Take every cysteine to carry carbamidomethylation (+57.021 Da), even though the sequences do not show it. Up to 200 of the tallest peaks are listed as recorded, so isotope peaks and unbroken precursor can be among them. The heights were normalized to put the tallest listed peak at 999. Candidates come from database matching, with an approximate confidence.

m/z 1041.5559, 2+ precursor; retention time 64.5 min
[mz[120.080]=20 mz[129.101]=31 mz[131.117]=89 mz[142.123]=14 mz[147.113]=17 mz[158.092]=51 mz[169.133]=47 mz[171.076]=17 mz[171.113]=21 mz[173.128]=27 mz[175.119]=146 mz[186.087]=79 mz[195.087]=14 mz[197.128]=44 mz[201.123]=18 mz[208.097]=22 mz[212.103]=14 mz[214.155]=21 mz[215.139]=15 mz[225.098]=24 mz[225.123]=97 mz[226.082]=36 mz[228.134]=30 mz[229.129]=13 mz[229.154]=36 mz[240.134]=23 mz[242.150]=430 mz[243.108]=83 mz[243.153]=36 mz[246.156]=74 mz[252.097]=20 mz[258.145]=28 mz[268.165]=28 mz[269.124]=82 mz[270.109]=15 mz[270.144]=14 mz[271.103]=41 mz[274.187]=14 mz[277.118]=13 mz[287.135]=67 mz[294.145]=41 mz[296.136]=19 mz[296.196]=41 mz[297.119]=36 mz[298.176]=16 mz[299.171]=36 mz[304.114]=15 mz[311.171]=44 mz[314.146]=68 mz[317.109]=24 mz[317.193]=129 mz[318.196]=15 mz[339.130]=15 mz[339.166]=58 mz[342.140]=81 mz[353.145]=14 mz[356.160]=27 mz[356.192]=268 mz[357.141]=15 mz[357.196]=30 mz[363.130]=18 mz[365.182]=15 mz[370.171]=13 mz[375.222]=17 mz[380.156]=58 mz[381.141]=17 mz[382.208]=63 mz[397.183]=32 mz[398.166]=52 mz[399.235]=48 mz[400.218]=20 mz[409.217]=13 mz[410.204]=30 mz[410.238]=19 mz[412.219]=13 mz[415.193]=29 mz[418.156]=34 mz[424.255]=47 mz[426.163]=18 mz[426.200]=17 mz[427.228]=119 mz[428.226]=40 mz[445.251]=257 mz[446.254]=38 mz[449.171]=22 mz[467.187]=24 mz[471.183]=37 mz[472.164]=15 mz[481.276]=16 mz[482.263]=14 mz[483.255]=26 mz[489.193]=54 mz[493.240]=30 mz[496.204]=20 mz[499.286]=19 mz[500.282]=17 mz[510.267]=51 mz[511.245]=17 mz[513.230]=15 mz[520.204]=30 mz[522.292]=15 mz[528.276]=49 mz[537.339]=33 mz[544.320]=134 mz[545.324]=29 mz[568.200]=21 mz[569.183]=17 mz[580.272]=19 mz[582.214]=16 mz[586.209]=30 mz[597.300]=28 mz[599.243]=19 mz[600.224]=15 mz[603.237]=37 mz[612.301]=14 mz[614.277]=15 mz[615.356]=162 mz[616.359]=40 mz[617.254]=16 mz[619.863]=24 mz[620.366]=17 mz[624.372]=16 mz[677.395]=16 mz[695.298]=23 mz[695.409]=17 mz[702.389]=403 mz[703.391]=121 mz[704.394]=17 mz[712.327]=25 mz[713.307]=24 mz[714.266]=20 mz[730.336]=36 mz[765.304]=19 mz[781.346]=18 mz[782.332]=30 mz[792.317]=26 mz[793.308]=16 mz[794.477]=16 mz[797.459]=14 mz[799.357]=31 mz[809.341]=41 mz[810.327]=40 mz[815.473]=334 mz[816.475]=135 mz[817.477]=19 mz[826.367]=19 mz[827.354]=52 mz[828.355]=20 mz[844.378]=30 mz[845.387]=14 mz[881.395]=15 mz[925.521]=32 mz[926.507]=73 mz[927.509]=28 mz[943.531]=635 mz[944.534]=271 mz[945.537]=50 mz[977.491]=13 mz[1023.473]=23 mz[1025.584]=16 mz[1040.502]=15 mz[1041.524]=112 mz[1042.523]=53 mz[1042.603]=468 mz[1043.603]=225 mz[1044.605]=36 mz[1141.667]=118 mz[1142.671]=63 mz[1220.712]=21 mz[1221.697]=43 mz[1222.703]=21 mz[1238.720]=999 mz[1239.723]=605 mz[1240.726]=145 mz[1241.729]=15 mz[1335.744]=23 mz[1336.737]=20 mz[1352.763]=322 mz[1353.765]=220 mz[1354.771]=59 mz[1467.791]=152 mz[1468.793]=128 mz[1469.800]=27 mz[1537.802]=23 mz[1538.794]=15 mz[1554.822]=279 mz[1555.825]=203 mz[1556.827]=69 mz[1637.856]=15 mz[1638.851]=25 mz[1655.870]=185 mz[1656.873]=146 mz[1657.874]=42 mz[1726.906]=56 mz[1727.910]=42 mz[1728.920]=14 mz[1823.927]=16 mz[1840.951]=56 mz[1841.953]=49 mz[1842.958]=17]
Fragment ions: 158.092 -> y1-NH3, 169.133 -> internal PV-CO, 171.113 -> internal AV, 173.128 -> internal LS-CO, 175.119 -> y1, 186.087 -> internal NA, 197.128 -> internal PV, 201.123 -> internal LS, 212.103 -> internal NP, 214.155 -> a2, 225.123 -> b2-NH3, 228.134 -> internal VQ, 229.129 -> y2-NH3, 240.134 -> internal SAV-H2O, 242.150 -> b2, 243.108 -> internal QN, 243.153 -> b2 13C, 246.156 -> y2, 258.145 -> internal SAV, 269.124 -> internal NAT-H2O, 287.135 -> internal NAT, 296.196 -> internal PVV, 299.171 -> internal AVQ, 304.114 -> internal TSD, 311.171 -> internal NPV, 314.146 -> internal QNA, 317.109 -> internal SDN, 317.193 -> y3, 318.196 -> y3 13C, 339.166 -> b3-NH3, 356.192 -> b3, 357.196 -> b3 13C, 399.235 -> a4, 400.218 -> internal QLSA, 409.217 -> b4-H2O, 410.204 -> b4-NH3, 410.238 -> internal NPVV, 415.193 -> internal QNAT, 418.156 -> internal TSDN, 424.255 -> internal PVVQ, 426.200 -> internal DNPV, 427.228 -> b4, 428.226 -> y4-NH3, 445.251 -> y4, 446.254 -> y4 13C, 500.282 -> a5, 510.267 -> b5-H2O, 528.276 -> b5, 537.339 -> internal PVVQL, 544.320 -> y5, 545.324 -> y5 13C, 597.300 -> b6-H2O, 615.356 -> y6, 616.359 -> y6 13C, 619.863 -> y12++, 620.366 -> y12++ 13C, 624.372 -> internal PVVQLS, 702.389 -> y7, 703.391 -> y7 13C, 704.394 -> y7 13C2, 712.327 -> b7-H2O, 713.307 -> b7-NH3, 730.336 -> b7, 797.459 -> y8-H2O, 815.473 -> y8, 816.475 -> y8 13C, 817.477 -> y8 13C2, 826.367 -> b8-H2O, 827.354 -> b8-NH3, 828.355 -> b8-NH3 13C, 844.378 -> b8, 845.387 -> b8 13C, 925.521 -> y9-H2O, 926.507 -> y9-NH3, 927.509 -> y9-NH3 13C, 943.531 -> y9, 944.534 -> y9 13C, 945.537 -> y9 13C2, 1023.473 -> b10-NH3, 1141.667 -> y11, 1142.671 -> y11 13C, 1220.712 -> y12-H2O, 1221.697 -> y12-NH3, 1222.703 -> y12-NH3 13C, 1238.720 -> y12, 1239.723 -> y12 13C, 1240.726 -> y12 13C2, 1241.729 -> y12 13C3, 1335.744 -> y13-NH3, 1336.737 -> y13-NH3 13C, 1352.763 -> y13, 1353.765 -> y13 13C, 1354.771 -> y13 13C2, 1467.791 -> y14, 1468.793 -> y14 13C, 1469.800 -> y14 13C2, 1537.802 -> y15-NH3, 1538.794 -> y15-NH3 13C, 1554.822 -> y15, 1555.825 -> y15 13C, 1556.827 -> y15 13C2, 1637.856 -> b16, 1638.851 -> y16-NH3, 1655.870 -> y16, 1656.873 -> y16 13C, 1657.874 -> y16 13C2, 1726.906 -> y17, 1727.910 -> y17 13C, 1728.920 -> y17 13C2, 1823.927 -> y18-NH3, 1840.951 -> y18, 1841.953 -> y18 13C, 1842.958 -> y18 13C2
Putative IDs:
1. LQNATSDNPVVQLSAVQAAR (0.99)
Mods: none; Formula: C87H148N28O31; Precursor mass error: +5.1 ppm; Matched intensity: 78%; Bonds covered: 17 of 19; Protein: Importin subunit alpha-4 (KPNA3, O00505); Position in protein: 77-96; Observed mass: 2081.097 Da

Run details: Taxon: Homo sapiens. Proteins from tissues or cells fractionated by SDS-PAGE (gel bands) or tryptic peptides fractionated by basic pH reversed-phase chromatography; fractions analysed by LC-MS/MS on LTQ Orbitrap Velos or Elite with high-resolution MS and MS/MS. The sample: clinical group: histologically normal; time: fetal; material: liver; extract: basic reversed-phase peptide fractionation; method: basic reversed-phase fractionation, LTQ Orbitrap Elite; fraction: 34. The spectra were recorded with HCD fragmentation.